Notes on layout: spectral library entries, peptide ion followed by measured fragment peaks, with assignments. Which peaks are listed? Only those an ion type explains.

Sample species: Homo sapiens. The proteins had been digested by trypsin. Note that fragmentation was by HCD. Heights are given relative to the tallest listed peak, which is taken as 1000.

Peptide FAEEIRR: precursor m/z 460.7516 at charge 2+
(112.087,80) = immonium R-NH3, (120.081,1000) = immonium F, (173.092,47) = internal AE-CO, (175.119,752) = y1, (191.118,575) = a2,
(201.087,43) = internal AE, (219.113,383) = b2, (259.092,23) = internal EE, (287.176,306) = y4 2+, (314.193,56) = y2-NH3,
(331.220,47) = y2, (343.187,23) = y5-NH3 2+, (348.155,89) = b3, (351.698,168) = y5 2+, (387.217,331) = y6 2+,
(399.233,23) = internal EIR, (427.277,98) = y3-NH3, (444.305,140) = y3, (451.745,104) = p-H2O 2+, (452.240,269) = p-NH3 2+,
(477.199,92) = b4, (528.275,52) = internal EEIR, (556.320,184) = y4-NH3, (573.344,106) = y4, (684.377,56) = y5-H2O,
(685.364,550) = y5-NH3, (702.388,215) = y5, (718.388,67) = a6, (746.382,345) = b6, (756.399,345) = y6-NH3,
(773.426,133) = y6
Estimated probability: 99%